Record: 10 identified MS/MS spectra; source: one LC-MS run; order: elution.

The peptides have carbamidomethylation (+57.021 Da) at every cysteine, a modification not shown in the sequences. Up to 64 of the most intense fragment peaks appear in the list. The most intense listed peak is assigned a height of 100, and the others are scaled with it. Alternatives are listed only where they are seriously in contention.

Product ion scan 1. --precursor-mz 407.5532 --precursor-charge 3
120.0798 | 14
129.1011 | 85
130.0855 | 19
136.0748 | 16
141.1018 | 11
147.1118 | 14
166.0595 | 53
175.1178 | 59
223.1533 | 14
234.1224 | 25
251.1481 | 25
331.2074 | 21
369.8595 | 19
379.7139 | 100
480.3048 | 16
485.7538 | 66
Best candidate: IHPDGRVDGVR (90%)
PTMs: none
Theoretical neutral mass: 1219.6422 Da
Matched intensity: 55%
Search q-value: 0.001
Order not shown by the fragments: P3-D4, G5-D8, G9-V10
Explained peaks:
175.1178 y1
223.1533 a2
251.1481 b2
331.2074 y3
369.8595 y10 3+
379.7139 y7 2+
485.7538 y9 2+

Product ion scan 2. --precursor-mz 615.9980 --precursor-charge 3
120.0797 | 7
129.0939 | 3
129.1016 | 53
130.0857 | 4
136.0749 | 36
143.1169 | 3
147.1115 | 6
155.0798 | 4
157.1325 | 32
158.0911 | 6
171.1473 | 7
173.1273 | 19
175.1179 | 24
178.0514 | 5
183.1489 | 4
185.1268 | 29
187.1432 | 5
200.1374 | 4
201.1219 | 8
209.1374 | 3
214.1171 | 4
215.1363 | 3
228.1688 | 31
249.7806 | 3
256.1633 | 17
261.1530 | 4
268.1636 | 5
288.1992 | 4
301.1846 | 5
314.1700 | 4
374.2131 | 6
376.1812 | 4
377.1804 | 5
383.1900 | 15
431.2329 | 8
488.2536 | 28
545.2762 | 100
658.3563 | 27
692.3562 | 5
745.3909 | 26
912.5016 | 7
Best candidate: ALAAKPGLDTYSLGGGGAAR (90%)
PTMs: none
Theoretical neutral mass: 1844.9745 Da
Matched intensity: 74%
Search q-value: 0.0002
Species: Homo sapiens
Order not shown by the fragments: A1-L2, A4-Y11, G17-A19
Explained peaks:
136.0749 imm Y
155.0798 int. PG
157.1325 a2
158.0911 y1-NH3
173.1273 int. SL-CO
175.1179 y1
185.1268 b2
200.1374 int. AK
201.1219 int. SL
228.1688 a3
256.1633 b3
268.1636 b6-NH3 2+
374.2131 y4
383.1900 int. PGLD
431.2329 y5
488.2536 y6
545.2762 y7
658.3563 y8
745.3909 y9

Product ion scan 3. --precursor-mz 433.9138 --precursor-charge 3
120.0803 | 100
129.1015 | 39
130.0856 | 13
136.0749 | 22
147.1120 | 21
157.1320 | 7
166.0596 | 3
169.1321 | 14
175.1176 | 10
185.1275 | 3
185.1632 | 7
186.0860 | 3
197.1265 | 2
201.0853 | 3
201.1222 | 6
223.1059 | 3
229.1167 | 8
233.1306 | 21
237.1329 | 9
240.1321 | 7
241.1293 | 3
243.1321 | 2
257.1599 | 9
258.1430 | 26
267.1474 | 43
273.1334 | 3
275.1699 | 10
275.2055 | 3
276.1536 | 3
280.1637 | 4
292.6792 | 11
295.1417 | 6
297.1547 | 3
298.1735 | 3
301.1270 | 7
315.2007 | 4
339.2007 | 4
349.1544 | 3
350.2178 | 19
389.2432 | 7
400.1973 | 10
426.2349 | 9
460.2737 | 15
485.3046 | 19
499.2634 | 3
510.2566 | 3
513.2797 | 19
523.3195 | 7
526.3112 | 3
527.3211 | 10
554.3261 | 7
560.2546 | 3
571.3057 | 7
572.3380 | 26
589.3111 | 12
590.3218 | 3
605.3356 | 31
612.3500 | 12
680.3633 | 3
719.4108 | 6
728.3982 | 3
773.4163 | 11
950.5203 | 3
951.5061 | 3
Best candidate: IVHYVVEALEK (99%)
PTMs: none
Theoretical neutral mass: 1298.7234 Da
Matched intensity: 34%
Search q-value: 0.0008
Species: Homo sapiens
Order not shown by the fragments: I1-H3
Explained peaks:
129.1015 y1-H2O
130.0856 y1-NH3
136.0749 imm Y
147.1120 y1
185.1632 a2
258.1430 y2-H2O
276.1536 y2
350.2178 b3
389.2432 y3
400.1973 int. VHY
460.2737 y4
499.2634 int. VHYV
513.2797 b4
571.3057 y5-H2O
589.3111 y5
612.3500 b5
950.5203 y8

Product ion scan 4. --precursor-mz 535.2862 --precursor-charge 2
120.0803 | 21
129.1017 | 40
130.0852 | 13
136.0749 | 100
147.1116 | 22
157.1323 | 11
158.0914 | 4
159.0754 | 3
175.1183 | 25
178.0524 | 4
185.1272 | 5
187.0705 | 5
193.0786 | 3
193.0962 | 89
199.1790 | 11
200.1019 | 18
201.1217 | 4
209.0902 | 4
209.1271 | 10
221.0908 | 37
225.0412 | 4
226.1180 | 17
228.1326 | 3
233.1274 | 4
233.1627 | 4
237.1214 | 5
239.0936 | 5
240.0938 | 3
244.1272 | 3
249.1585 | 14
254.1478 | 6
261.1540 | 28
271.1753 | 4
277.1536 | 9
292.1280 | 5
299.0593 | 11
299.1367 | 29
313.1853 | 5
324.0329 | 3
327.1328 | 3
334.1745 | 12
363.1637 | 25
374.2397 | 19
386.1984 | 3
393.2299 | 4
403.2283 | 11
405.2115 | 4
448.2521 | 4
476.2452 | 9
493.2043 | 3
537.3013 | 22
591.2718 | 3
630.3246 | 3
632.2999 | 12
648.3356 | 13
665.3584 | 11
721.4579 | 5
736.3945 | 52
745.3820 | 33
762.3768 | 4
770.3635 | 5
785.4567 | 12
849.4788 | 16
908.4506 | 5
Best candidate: GYIAQYLNK (99%)
PTMs: none
Theoretical neutral mass: 1068.5604 Da
Matched intensity: 66%
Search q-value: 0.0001
Species: Homo sapiens
Order not shown by the fragments: G1-Y2
Explained peaks:
129.1017 y1-H2O
130.0852 y1-NH3
136.0749 imm Y
147.1116 y1
157.1323 int. IA-CO
185.1272 int. IA
193.0962 a2
200.1019 int. AQ
221.0908 b2
228.1326 int. LN
244.1272 y2-NH3
249.1585 int. YI-CO
261.1540 y2
277.1536 int. YI
292.1280 int. QY
313.1853 int. IAQ
334.1745 b3
363.1637 int. AQY
374.2397 y3
405.2115 b4
476.2452 int. YIAQ
537.3013 y4
648.3356 y5-NH3
665.3584 y5
736.3945 y6
849.4788 y7

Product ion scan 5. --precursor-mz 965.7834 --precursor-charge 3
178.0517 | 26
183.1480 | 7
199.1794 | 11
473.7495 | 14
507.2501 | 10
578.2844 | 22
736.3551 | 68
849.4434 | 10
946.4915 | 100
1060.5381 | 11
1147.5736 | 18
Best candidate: ILQTDLSHSGQYSCSASNPLGTASSSAR (90%)
PTMs: only the fixed ones
Theoretical neutral mass: 2894.3465 Da
Matched intensity: 89%
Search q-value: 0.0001
Species: Homo sapiens
Order not shown by the fragments: I1-A16, G21-T22, S24-R28
Explained peaks:
199.1794 a2
473.7495 y10 2+
507.2501 y5
578.2844 y6
736.3551 y8
849.4434 y9
946.4915 y10
1060.5381 y11
1147.5736 y12

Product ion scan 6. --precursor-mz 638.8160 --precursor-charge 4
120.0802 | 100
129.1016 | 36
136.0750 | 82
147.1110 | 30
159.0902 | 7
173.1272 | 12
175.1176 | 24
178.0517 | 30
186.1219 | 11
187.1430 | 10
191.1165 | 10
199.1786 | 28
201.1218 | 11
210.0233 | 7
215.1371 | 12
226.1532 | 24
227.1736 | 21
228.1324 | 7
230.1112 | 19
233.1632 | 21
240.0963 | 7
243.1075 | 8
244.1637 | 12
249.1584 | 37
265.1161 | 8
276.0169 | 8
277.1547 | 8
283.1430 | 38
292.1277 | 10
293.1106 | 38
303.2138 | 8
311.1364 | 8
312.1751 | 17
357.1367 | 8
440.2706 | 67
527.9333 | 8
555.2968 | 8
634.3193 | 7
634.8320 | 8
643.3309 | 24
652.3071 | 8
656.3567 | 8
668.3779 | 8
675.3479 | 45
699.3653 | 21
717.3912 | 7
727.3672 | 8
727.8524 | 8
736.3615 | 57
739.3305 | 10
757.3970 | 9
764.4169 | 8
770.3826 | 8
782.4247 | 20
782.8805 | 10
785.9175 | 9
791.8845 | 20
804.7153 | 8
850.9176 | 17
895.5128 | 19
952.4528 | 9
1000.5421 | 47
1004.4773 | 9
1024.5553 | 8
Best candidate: FYQNVSITQGEGGFEINLDHRK (99%)
PTMs: none
Theoretical neutral mass: 2551.2455 Da
Matched intensity: 57%
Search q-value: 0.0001
Species: Homo sapiens
Order not shown by the fragments: F1-Y2, Q3-V5, T8-Q9, G10-E11, G12-F14
Explained peaks:
120.0802 imm F
129.1016 y1-H2O
136.0750 imm Y
147.1110 y1
173.1272 int. SI-CO
187.1430 int. IT-CO
201.1218 int. SI
215.1371 int. IT
228.1324 int. IN
230.1112 int. TQ
243.1075 int. QN
283.1430 a2
292.1277 int. YQ
303.2138 y2
311.1364 b2
440.2706 y3
555.2968 y4
634.3193 y17 3+
634.8320 y11-NH3 2+
643.3309 y11 2+
652.3071 b5
668.3779 y5
727.3672 y13-H2O 2+
727.8524 y13-NH3 2+
736.3615 y13 2+
739.3305 b6
764.4169 y6-H2O
782.4247 y6
791.8845 y14-NH3 2+
850.9176 y15 2+
895.5128 y7
1024.5553 y8

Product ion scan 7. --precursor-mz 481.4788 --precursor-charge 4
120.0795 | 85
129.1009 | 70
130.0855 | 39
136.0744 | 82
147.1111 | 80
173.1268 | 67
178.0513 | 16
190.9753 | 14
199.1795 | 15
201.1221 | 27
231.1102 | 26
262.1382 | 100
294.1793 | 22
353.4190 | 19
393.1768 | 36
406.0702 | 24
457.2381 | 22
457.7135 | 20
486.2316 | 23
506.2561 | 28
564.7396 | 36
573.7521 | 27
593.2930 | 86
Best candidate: EKEHYCLADLASLMDK (90%)
PTMs: only the fixed ones
Theoretical neutral mass: 1921.8914 Da
Matched intensity: 70%
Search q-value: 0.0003
Species: Homo sapiens
Order not shown by the fragments: E1-D9, L10-A11
Explained peaks:
129.1009 y1-H2O
130.0855 y1-NH3
136.0744 imm Y
147.1111 y1
173.1268 int. SL-CO
201.1221 int. SL
262.1382 y2
393.1768 y3
506.2561 y4
564.7396 b9-H2O 2+
573.7521 b9 2+
593.2930 y5

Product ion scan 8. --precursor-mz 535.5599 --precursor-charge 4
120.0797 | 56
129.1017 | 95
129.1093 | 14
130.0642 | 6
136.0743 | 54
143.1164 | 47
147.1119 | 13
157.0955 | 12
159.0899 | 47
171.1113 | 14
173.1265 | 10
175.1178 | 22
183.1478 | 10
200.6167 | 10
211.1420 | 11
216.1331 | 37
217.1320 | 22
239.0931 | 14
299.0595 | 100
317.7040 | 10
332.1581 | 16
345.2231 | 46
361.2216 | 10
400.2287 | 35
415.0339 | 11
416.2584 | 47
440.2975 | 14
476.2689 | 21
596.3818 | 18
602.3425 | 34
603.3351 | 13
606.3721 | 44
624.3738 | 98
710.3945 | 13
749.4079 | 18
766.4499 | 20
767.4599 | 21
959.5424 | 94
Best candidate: GLLRPSPPFSKPLFWAGLR (99%)
PTMs: none
Theoretical neutral mass: 2138.2153 Da
Matched intensity: 58%
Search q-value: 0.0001
Order not shown by the fragments: G1-L2, L3-R4, P5-S6, P8-K11, P12-L13, G17-L18
Explained peaks:
120.0797 imm F
143.1164 a2
159.0899 imm W
171.1113 b2
175.1178 y1
183.1478 int. PL-CO
211.1420 int. PL
216.1331 int. SK
332.1581 int. PFS
345.2231 y3
361.2216 b7 2+
416.2584 y4
440.2975 b4
596.3818 a6
602.3425 y5
606.3721 b6-H2O
624.3738 b6
749.4079 y6
959.5424 y8

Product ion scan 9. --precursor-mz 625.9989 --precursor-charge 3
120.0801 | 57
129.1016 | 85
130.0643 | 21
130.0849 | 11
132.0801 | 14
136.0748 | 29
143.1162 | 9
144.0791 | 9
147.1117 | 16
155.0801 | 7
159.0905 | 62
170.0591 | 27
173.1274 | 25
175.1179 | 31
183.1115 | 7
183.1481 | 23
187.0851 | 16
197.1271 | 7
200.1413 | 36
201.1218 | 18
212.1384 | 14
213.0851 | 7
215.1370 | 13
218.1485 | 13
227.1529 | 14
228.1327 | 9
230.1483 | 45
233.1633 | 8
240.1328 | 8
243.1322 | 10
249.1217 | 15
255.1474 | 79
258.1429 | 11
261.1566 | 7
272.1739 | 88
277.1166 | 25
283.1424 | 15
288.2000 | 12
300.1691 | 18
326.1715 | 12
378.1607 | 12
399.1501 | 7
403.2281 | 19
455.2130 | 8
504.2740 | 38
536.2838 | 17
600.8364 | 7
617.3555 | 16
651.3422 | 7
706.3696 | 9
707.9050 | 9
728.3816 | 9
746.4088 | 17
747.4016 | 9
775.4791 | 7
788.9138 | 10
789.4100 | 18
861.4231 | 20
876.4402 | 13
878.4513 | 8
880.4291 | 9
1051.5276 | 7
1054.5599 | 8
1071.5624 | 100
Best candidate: WLFETKPLDELTGQAK (99%)
PTMs: none
Theoretical neutral mass: 1874.9778 Da
Matched intensity: 60%
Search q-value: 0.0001
Species: Homo sapiens
Order not shown by the fragments: W1-L2, F3-K6, P7-L8, D9-E10, G13-Q14
Explained peaks:
120.0801 imm F
129.1016 y1-H2O
130.0849 y1-NH3
147.1117 y1
159.0905 imm W
197.1271 int. LT-H2O
201.1218 y2-NH3
212.1384 int. TK-H2O
215.1370 int. LT
218.1485 y2
230.1483 int. TK
233.1633 int. LF-CO
243.1322 int. EL
249.1217 int. FE-CO
261.1566 int. LF
272.1739 a2
277.1166 int. FE
300.1691 b2
326.1715 int. PLD
378.1607 int. FET
403.2281 y4
455.2130 int. PLDE
504.2740 y5
536.2838 y10 2+
617.3555 y6
706.3696 y13-H2O 2+
788.9138 y14 2+
789.4100 y14 2+ isotope
861.4231 y8
1071.5624 y10

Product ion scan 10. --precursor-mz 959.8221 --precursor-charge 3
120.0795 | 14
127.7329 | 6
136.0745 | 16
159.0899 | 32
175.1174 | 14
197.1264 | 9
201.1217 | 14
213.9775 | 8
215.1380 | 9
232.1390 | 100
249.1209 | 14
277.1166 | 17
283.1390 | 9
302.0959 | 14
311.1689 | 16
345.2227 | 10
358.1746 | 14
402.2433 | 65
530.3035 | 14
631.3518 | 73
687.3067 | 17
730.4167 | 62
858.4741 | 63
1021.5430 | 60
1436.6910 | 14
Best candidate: EFVGGNTPNVLTLVDNWYQVTQGIGR (90%)
PTMs: none
Theoretical neutral mass: 2876.4457 Da
Matched intensity: 95%
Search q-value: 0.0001
Species: Homo sapiens
Order not shown by the fragments: E1-F2, V3-V14, D15-W17
Explained peaks:
120.0795 imm F
136.0745 imm Y
159.0899 imm W
175.1174 y1
197.1264 int. LT-H2O
201.1217 int. VT
215.1380 int. LT
232.1390 y2
249.1209 a2
277.1166 b2
311.1689 int. PNV
345.2227 y3
358.1746 b3-H2O
402.2433 y4
530.3035 y5
631.3518 y6
687.3067 b7-H2O
730.4167 y7
858.4741 y8
1021.5430 y9
1436.6910 y12

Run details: Species in the dataset: Homo sapiens and Mus musculus. The sample: material: iPSC-derived cardiomyocytes; time: day 115 of differentiation; extract: mitochondria-enriched protein extract. Cleavage enzyme: trypsin. These spectra were measured on Q Exactive.